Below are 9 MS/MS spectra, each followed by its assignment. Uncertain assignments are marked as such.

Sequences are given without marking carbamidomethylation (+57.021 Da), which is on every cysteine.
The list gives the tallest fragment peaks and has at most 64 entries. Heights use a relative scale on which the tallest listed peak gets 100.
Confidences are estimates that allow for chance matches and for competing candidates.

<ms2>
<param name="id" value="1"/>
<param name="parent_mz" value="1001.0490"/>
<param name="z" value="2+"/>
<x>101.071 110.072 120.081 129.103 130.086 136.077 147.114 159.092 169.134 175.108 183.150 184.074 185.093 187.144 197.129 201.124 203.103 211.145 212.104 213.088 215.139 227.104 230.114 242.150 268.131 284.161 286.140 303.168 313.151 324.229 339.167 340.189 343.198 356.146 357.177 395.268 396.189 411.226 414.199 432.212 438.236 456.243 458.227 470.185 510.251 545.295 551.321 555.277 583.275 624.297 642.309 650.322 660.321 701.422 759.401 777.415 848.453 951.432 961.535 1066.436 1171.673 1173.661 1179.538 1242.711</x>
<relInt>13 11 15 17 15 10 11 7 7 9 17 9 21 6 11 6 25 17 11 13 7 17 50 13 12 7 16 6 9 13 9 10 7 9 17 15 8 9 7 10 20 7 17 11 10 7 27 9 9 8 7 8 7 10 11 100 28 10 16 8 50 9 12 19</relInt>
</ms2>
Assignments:
mz,ion
147.114,y1
438.236,y4
551.321,y5
777.415,y7
848.453,y8
961.535,y9
1171.673,y11
1242.711,y12
203.103,b2
432.212,b4
545.295,b5
660.321,b6
129.103,y1-18
130.086,y1-17
185.093,b2-18
286.140,b3-18
414.199,b4-18
642.309,b6-18
175.108,a2
183.150,int PI-28
211.145,int PI
212.104,int TQ-18
227.104,int PE
230.114,int TQ
242.150,int QL
324.229,int PIL
340.189,int PEL
343.198,int TQL
357.177,int QLD
395.268,int APIL
411.226,int LAPE
456.243,int QLDV
458.227,int TQLD
101.071,imm(Q)
120.081,imm(F)
Match: TTTQLDVAPILAPELGSFK - confident
Elemental formula: C91H149N21O29 | From protein: Ribosome assembly protein 4 (NCU00794, Q7SFT7) | Observed mass: 2000.083 Da

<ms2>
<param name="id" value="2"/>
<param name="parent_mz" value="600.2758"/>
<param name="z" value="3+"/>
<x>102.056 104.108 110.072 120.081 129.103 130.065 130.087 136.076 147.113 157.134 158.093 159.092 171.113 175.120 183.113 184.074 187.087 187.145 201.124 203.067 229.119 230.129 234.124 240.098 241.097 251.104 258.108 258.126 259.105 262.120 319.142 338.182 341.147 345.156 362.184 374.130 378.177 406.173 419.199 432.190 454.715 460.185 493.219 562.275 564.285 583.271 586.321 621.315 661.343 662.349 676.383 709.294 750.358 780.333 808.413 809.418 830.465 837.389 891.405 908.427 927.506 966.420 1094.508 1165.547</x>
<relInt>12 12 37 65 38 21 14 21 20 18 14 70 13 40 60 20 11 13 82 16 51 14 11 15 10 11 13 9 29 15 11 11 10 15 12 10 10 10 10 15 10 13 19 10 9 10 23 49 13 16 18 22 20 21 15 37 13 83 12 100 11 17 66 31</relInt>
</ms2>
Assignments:
mz,ion
147.113,y1
621.315,y5
750.358,y6
837.389,y7
419.199,y7(2+)
908.427,y8
454.715,y8(2+)
1094.508,y9
1165.547,y10
583.271,y10(2+)
229.119,b2
891.405,b8
129.103,y1-18
130.087,y1-17
201.124,a2
203.067,int DS
230.129,int AW-28
234.124,int NF-28
258.126,int AW
259.105,int SGN
262.120,int NF
319.142,int GNF
345.156,int WAS
374.130,int DSGN
406.173,int SGNF
102.056,imm(E)
120.081,imm(F)
159.092,imm(W)
Match: LDSGNFAWASEGCTRK - confident
Elemental formula: C76H115N23O26S | From protein: 40S ribosomal protein S8 (NCU08500, V5IPM8) | Observed mass: 1797.806 Da

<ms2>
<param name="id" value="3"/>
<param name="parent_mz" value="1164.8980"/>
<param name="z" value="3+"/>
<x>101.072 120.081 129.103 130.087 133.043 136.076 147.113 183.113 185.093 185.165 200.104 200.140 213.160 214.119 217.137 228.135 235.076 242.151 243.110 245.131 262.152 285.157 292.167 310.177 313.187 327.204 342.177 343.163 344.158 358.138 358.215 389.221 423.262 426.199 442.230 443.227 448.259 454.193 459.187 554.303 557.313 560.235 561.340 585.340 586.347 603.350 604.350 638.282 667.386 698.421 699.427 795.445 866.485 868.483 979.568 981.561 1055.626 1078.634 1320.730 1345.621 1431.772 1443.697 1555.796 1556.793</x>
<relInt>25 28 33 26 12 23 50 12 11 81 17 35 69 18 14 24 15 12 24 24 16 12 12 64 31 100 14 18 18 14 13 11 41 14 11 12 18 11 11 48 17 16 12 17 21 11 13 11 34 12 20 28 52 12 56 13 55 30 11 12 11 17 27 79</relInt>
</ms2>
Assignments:
mz,ion
147.113,y1
310.177,y2
423.262,y3
554.303,y4
667.386,y5
795.445,y6
866.485,y7
979.568,y8
1078.634,y9
1320.730,y11
213.160,b2
327.204,b3
1443.697,b14
129.103,y1-18
130.087,y1-17
292.167,y2-18
185.165,a2
200.104,int AQ
200.140,int NL-28
214.119,int VN
217.137,int IM-28
228.135,int NL
235.076,int M(ox)S
242.151,int QI
243.110,int NQ
245.131,int IM
285.157,int NLG
313.187,int LAQ
342.177,int NQV
344.158,int TNQ
358.215,int IML
443.227,int TNQV
101.072,imm(Q)
120.081,imm(F)
133.043,imm(C(cam))
136.076,imm(Y)
Match: LVNLGCATGHSSFVM(ox)SCSFTNQVLAQIMLYK - fairly confident
Elemental formula: C152H242N40O46S4 | From protein: Adenosylhomocysteinase (cys-18, V5INR2) | Observed mass: 3491.672 Da

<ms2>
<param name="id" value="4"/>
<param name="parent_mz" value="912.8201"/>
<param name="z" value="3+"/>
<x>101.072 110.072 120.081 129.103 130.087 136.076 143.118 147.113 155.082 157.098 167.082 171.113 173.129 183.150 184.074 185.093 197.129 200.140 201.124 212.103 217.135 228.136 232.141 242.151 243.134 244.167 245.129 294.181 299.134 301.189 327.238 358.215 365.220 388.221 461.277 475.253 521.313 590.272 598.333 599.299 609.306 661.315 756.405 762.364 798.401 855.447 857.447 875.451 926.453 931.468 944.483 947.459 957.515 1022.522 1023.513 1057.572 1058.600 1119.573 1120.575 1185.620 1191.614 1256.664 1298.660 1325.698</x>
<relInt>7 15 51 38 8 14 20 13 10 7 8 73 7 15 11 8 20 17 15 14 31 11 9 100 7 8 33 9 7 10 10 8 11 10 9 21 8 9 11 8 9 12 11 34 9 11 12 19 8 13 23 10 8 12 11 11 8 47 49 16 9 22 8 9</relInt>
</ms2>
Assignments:
mz,ion
147.113,y1
461.277,y5
598.333,y6
756.405,y8
857.447,y9
944.483,y10
1057.572,y11
1185.620,y13
1256.664,y14
1191.614,y25(2+)
171.113,b2
242.151,b3
129.103,y1-18
130.087,y1-17
521.313,b6-18
143.118,a2
101.072,imm(Q)
110.072,imm(H)
Match: GLALPSLGSINEQSIAGAISTGTHGSGIK - fairly confident
Elemental formula: C117H198N34O41 | From protein: Putative D-arabinono-1,4-lactone oxidase (alo-1, Q7SGY1) | Observed mass: 2735.438 Da

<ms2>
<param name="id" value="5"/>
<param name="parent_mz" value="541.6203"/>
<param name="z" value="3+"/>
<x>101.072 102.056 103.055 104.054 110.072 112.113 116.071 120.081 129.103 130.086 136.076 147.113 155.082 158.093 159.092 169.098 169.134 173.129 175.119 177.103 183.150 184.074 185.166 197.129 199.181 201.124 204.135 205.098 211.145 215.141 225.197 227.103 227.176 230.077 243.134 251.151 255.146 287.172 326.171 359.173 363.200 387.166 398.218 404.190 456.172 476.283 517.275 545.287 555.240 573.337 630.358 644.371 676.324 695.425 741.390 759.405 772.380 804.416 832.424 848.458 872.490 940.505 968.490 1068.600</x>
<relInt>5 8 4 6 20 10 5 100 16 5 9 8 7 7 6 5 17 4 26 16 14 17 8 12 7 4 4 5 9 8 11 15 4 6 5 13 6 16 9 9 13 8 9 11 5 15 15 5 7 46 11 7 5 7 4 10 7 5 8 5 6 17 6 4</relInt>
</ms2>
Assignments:
mz,ion
175.119,y1
404.190,y3
517.275,y4
630.358,y5
759.405,y6
872.490,y7
1068.600,y9
230.077,b2
456.172,b4
555.240,b5
158.093,y1-17
387.166,y3-17
741.390,y6-18
102.056,imm(E)
Match: NDPEVPVLELLNDR - confident
Elemental formula: C70H115N19O25 | From protein: Small ribosomal subunit protein mS47 (ehd3, Q1K7A4) | Observed mass: 1621.839 Da
Apparently also in the isolation window: LHFFMVGFAPLTSR, 3+, precursor 541.62. Ions: b2 251.151, y3 363.200, b3 398.218, y4 476.283, b4 545.287, y5 573.337, y6 644.371, b5 676.324, b7 832.424, y8 848.458

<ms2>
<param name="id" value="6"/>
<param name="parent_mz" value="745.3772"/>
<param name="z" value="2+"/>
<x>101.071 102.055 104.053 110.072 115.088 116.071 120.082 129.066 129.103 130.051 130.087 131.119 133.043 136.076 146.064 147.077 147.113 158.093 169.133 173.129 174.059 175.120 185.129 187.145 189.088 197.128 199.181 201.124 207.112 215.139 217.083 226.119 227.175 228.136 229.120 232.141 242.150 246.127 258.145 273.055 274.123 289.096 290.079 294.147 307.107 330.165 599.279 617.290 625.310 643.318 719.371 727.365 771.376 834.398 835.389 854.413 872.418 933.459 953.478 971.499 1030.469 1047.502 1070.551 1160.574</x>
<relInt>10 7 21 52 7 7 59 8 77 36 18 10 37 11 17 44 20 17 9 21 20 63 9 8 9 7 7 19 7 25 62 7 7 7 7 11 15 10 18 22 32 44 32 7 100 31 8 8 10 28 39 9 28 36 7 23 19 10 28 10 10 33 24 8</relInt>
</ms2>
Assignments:
mz,ion
175.120,y1
719.371,y7
834.398,y8
933.459,y9
1047.502,y10
1160.574,y11
217.083,b2
330.165,b3
771.376,b7
158.093,y1-17
1030.469,y10-17
854.413,b8-18
189.088,a2
102.055,imm(E)
Match: SELLNVDTETGGVR - confident
Elemental formula: C61H104N18O25 | From protein: Thioredoxin (NCU02520, Q7SHU3) | Observed mass: 1488.740 Da

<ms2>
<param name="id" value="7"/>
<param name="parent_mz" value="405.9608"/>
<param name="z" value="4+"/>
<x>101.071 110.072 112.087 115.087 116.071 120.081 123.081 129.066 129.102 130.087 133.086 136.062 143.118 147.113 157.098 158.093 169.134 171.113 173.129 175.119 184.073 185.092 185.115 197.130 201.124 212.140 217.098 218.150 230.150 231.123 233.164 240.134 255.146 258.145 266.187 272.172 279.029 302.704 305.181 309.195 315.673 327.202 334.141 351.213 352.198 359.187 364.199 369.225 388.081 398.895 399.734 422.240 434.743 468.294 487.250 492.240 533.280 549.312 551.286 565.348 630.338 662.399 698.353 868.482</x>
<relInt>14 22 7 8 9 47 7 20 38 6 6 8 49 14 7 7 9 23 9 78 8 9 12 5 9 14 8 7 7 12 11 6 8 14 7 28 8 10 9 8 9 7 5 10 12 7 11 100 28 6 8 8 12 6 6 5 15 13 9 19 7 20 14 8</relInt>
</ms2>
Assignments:
mz,ion
175.119,y1
272.172,y2
369.225,y3
185.115,y3(2+)
468.294,y4
565.348,y5
662.399,y6
129.066,b2
158.093,y1-17
255.146,y2-17
351.213,y3-18
352.198,y3-17
868.482,y8-98
434.743,y8-98(2+)
549.312,y10-98(2+)
101.071,a2
143.118,int GL-28
157.098,int SP-28
169.134,int PV-28
171.113,int GL
173.129,int LS-28
185.092,int SP
197.130,int PV
201.124,int LS
212.140,int TK-18
230.150,int TK
240.134,int GLS-18
258.145,int GLS
309.195,int PTK-18
327.202,int PTK
110.072,imm(H)
112.087,imm(R-17)
Match: AGLSPTKHS(ph)PPVPPR - confident
Elemental formula: C69H114N21O22P | From protein: Zinc finger PHD-type domain-containing protein (NCU09388, Q7SCV6) | Observed mass: 1619.814 Da

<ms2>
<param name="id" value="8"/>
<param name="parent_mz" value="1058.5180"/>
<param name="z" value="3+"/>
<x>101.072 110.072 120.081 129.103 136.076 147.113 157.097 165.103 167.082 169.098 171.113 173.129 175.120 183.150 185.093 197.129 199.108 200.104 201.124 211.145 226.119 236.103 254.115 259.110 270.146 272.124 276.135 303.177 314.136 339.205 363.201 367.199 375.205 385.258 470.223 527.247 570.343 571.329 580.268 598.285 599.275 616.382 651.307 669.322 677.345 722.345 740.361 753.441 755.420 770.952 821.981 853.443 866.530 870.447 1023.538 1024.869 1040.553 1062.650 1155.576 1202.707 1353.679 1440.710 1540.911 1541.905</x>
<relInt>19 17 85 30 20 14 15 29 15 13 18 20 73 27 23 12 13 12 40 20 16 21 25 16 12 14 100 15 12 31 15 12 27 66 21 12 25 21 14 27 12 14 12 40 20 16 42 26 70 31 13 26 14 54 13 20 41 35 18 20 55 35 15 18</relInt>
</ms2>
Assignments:
mz,ion
175.120,y1
385.258,y3
570.343,y5
755.420,y7
870.447,y8
1040.553,y10
1155.576,y11
1353.679,y13
677.345,y13(2+)
1440.710,y14
201.124,b2
270.146,b3-98
470.223,b5-98
527.247,b6-98
598.285,b7-98
669.322,b8-98
740.361,b9-98
853.443,b10-98
173.129,a2
157.097,int PS-28
167.082,int PS-18
171.113,int LG
183.150,int PL-28
185.093,int PS
199.108,int PT
200.104,int AGA
211.145,int PL
226.119,int QP
254.115,int PSS-18
272.124,int PSS
314.136,int PTD
339.205,int QPL
101.072,imm(Q)
Match: SLS(ph)EAGAAALGLDPSSLLSPTDGIDGQGQPLR - tentative; alternatively S(ph)LSEAGAAALGLDPSSLLSPTDGIDGQGQPLR - doubtful; alternatively SLSEAGAAALGLDPSS(ph)LLSPTDGIDGQGQPLR - doubtful; alternatively SLSEAGAAALGLDPS(ph)SLLSPTDGIDGQGQPLR - doubtful
From protein: Dopey domain-containing protein (NCU09219, Q7S3A1) | Observed mass: 3172.532 Da

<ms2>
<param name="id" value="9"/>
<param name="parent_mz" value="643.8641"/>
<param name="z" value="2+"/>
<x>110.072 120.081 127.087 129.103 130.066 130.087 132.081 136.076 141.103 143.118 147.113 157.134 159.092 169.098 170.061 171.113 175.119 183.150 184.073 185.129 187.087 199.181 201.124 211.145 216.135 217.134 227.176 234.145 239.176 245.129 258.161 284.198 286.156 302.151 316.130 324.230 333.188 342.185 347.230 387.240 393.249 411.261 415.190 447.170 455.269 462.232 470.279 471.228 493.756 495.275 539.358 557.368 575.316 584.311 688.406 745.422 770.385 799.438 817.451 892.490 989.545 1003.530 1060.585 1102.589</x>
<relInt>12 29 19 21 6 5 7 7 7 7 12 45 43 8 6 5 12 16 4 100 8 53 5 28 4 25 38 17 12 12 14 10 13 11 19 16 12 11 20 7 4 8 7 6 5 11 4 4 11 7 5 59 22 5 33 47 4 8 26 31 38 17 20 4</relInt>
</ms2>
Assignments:
mz,ion
147.113,y1
234.145,y2
347.230,y3
557.368,y5
688.406,y6
817.451,y7
1003.530,y8
185.129,b2
284.198,b3
470.279,b4
129.103,y1-18
130.087,y1-17
216.135,y2-18
539.358,y5-18
799.438,y7-18
493.756,y8-17(2+)
157.134,a2
324.230,int PLL
342.185,int MPL
411.261,int PLLS
447.170,int WEM
455.269,int MPLL
471.228,int EMPL
159.092,imm(W)
Match: IAVWEMPLLSK - confident
Elemental formula: C61H99N13O15S | From protein: Small ribosomal subunit protein mS35 (rsm24, Q1K5Z0) | Observed mass: 1285.714 Da

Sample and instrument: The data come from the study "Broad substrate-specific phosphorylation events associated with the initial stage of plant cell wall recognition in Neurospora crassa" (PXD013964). Species sampled: Neurospora crassa. The proteins had been digested by trypsin. Data acquired on Q Exactive.